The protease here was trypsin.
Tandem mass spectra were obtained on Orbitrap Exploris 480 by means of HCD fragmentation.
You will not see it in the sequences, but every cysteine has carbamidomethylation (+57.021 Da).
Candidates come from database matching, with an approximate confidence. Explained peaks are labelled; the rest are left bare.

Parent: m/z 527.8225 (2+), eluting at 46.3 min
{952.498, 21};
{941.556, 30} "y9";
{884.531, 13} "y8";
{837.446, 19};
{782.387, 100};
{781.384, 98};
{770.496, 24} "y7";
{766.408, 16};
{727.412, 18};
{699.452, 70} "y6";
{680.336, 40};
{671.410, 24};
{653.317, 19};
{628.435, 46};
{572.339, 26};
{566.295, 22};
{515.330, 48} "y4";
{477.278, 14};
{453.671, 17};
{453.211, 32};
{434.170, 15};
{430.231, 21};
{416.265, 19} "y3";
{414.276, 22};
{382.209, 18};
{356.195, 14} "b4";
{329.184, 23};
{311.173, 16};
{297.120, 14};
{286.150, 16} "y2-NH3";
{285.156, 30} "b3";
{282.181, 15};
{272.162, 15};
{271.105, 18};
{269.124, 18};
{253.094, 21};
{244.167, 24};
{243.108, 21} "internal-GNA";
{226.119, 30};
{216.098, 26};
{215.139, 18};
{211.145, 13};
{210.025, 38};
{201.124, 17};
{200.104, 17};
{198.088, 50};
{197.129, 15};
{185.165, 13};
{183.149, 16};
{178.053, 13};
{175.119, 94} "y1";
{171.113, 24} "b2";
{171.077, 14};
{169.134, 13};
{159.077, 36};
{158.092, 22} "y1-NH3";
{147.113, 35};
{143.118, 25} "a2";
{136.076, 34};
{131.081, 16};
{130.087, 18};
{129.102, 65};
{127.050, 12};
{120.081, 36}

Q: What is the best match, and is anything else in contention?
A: LGNAALVIQR
Reliability: 0.99

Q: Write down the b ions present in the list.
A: b2, b3 and b4.

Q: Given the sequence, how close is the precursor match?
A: Using the theoretical m/z of 527.8220, one obtains an error of +0.9 ppm.

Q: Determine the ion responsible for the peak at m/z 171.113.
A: You are looking at b2 at m/z 171.113, which corresponds to the first 2 residues (LG), charge 1+.